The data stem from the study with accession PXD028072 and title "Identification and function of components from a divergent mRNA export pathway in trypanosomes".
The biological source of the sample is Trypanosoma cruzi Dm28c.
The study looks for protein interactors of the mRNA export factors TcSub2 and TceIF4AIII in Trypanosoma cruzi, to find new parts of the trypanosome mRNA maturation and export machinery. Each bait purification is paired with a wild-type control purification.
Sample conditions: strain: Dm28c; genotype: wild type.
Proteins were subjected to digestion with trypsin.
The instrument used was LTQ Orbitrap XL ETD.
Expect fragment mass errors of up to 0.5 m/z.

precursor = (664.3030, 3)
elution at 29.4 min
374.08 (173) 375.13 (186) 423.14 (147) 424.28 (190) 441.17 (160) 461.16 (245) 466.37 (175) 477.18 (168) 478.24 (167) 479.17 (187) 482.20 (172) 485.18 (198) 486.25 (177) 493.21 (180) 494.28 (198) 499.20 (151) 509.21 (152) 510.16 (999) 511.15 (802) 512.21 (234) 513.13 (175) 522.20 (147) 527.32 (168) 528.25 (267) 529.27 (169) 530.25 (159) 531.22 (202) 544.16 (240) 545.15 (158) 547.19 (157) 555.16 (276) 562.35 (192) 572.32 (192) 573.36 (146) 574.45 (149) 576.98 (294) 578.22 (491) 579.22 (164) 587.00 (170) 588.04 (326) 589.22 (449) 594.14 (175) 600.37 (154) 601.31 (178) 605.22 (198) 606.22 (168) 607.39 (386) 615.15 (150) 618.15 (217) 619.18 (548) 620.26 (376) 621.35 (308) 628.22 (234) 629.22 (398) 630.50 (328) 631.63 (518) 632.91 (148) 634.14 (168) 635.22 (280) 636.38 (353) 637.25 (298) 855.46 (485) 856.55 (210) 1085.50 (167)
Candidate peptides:
* VDESLERDDDVEQSGAAR - probable, 90%
Modified residues: none | Formula: C78H127N25O36 | Error: -0.2 ppm | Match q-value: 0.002 | Observed mass: 1989.887 Da | Stretches of unproven order: D2-L5, E6-D10, V11-E12, G15-R18
Fragment matches:
374.08 y4
461.16 y5
544.16 b5
588.04 b10^2
589.22 y6
631.63 y17^3